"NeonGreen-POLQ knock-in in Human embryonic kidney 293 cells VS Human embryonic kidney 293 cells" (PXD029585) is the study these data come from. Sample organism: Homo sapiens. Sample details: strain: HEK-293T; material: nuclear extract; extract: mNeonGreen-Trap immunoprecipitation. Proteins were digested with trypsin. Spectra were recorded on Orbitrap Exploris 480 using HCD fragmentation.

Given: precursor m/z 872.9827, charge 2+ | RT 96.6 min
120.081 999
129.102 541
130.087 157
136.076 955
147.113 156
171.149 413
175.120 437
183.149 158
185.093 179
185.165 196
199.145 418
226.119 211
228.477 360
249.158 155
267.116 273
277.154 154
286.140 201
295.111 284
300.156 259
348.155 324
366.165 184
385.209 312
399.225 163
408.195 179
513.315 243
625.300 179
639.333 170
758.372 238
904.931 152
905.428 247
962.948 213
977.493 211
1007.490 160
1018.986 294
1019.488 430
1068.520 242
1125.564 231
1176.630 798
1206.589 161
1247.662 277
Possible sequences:
- VVADIAPGEELLLFMK (0.90)
Mods: none | Molecular formula: C81H133N17O23S | Calculated mass: 1743.9481 Da | Mass error: +1.6 ppm | Intensity explained: 44% | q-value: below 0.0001 | Protein match: Histone-lysine N-methyltransferase MECOM (MECOM, Q03112) | Organism: Homo sapiens | Residues the ladder does not order: A3-D4, P7-M15
Interpreted peaks: 147.113 y1 | 1176.630 y10 | 1247.662 y11 | 199.145 b2 | 385.209 b4 | 129.102 y1-H2O | 130.087 y1-NH3 | 408.195 y3-NH3 | 171.149 a2 | 226.119 internal-APG | 286.140 internal-VAD | 300.156 internal-ADI | 399.225 internal-VADI | 639.333 internal-PGEELL | 120.081 immonium F